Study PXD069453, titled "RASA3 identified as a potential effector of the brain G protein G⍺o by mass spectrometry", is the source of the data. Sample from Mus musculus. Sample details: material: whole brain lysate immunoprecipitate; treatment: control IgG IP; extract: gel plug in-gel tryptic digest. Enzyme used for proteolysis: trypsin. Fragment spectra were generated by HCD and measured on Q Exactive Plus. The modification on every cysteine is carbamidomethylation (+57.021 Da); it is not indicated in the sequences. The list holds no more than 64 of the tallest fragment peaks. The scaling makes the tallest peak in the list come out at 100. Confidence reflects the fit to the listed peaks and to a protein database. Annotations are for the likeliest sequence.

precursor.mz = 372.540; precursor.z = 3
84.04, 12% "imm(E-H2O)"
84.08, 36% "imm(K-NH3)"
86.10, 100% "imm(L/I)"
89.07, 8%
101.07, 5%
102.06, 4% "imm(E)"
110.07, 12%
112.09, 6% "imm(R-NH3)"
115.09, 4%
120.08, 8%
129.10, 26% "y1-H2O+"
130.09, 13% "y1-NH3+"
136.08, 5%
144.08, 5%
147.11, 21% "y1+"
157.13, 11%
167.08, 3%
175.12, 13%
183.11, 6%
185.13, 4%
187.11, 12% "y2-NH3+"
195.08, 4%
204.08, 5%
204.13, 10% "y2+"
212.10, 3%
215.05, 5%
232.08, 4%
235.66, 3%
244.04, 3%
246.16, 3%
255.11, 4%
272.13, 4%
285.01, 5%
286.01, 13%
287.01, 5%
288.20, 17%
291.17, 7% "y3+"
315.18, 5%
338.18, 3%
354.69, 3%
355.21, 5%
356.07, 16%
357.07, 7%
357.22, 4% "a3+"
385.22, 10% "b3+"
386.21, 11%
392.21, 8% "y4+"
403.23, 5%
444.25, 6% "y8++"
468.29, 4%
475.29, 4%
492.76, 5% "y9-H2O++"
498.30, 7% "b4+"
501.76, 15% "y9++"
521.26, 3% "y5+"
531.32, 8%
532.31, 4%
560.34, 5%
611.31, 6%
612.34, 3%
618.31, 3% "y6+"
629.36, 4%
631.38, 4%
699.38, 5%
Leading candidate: IDRLPETSGK
Estimated probability: 0.99
Next best: none close
PTMs: none; Chemical formula: C47H82N14O17; Calculated monoisotopic mass: 1114.5982 Da; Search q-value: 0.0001; Organism: Mus musculus; Precursor neutral mass: 1114.598 Da